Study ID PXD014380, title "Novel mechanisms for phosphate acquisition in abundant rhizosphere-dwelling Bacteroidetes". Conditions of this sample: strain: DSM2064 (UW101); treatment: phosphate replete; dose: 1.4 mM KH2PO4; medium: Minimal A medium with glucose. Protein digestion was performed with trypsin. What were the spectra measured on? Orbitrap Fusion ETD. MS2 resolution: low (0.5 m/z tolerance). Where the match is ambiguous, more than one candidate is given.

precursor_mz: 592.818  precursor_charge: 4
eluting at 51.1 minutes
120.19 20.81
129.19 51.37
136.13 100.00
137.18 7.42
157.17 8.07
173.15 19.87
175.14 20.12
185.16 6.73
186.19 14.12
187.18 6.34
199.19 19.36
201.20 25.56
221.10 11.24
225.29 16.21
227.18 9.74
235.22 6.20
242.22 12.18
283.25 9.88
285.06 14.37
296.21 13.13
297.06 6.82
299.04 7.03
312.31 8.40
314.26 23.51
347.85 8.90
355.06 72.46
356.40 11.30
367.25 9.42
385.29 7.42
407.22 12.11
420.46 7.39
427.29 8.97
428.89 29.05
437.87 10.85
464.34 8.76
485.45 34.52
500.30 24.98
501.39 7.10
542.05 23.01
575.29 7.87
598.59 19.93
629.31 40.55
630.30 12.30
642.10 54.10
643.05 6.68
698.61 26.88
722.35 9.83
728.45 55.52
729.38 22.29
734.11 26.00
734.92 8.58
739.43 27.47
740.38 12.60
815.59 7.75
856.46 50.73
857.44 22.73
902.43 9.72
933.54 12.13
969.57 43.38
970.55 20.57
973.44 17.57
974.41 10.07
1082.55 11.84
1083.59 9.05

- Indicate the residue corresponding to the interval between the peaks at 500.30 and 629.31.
  The match is glutamate (E): gap 129.01, residue mass 129.04.

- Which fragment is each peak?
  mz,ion
175.14,y1+
312.31,y2+
500.30,y4+
629.31,y5+
728.45,y6+
856.46,y7+
969.57,y8+
485.45,y8++
1082.55,y9+
598.59,y10++
642.10,y11++
698.61,y12++
734.11,y13++
815.59,y14++
186.19,b2+
464.34,b4+
739.43,b6+
902.43,b7+
973.44,b8+
575.29,b5-NH3+
722.35,b6-NH3+
120.19,immonium F
136.13,immonium Y
501.39,y4+ isotope
630.30,y5+ isotope
729.38,y6+ isotope
740.38,b6+ isotope
857.44,y7+ isotope
970.55,y8+ isotope
974.41,b8+ isotope
1083.59,y9+ isotope

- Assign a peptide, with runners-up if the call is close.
  GKYDQFYALSLILKVEGMHR
P(correct): 99%
Other possibilities: none

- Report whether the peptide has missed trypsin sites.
  It contains 2, located after K2 and K14.

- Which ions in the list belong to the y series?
  y1, y2, y4, y5, y6, y7, y8, y9, y10, y11, y12, y13 and y14.